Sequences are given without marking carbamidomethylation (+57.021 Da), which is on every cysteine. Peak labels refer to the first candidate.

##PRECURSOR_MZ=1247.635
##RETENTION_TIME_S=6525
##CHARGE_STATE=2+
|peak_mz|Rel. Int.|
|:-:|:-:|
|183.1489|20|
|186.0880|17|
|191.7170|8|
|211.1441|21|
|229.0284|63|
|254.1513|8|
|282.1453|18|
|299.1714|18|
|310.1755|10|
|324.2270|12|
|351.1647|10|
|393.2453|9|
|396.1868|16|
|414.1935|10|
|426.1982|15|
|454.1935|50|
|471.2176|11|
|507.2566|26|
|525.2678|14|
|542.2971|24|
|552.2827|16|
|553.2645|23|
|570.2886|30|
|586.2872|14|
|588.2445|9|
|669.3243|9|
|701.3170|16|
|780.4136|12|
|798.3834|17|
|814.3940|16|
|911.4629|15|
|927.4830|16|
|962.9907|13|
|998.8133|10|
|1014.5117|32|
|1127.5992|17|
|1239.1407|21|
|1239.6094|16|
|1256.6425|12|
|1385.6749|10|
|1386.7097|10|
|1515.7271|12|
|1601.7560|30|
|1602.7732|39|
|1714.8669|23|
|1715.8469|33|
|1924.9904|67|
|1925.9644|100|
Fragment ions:
- internal PI-28, 183.1489
- b2, 186.0880
- internal PI, 211.1441
- internal GVP, 254.1513
- b3-17, 282.1453
- b3, 299.1714
- y2, 310.1755
- internal PIL, 324.2270
- b4-18, 396.1868
- b4, 414.1935
- b5-17, 454.1935
- b5, 471.2176
- a6, 542.2971
- b6-18, 552.2827
- b6-17, 553.2645
- b6, 570.2886
- y4, 586.2872
- y5, 701.3170
- b8, 780.4136
- y6, 814.3940
- y7, 927.4830
- y16^2, 962.9907
- y8, 1014.5117
- y9, 1127.5992
- precursor-17^2, 1239.1407
- y10-17, 1239.6094
- y10, 1256.6425
- y11, 1385.6749
- y13, 1601.7560
- y14, 1714.8669
- y16, 1924.9904
Matches:
- QGLN(deam)GVPILSEEELSLLDEFYK 98%
Modifications: deamidation on N4
Elemental formula: C113H176N24O39
Calculated mass: 2493.2527 Da
Matched intensity: 61%
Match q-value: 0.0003
From protein: Caprin-1 (CAPRIN1, Q14444)
Precursor neutral mass: 2493.255 Da
Stretches of unproven order: Q1-G2, P7-I8, S10-E11, E19-F20, Y21-K22

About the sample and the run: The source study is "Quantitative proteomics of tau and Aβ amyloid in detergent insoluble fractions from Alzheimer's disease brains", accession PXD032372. Species of origin: Homo sapiens. The protease here was trypsin. Acquired on Orbitrap Eclipse with HCD.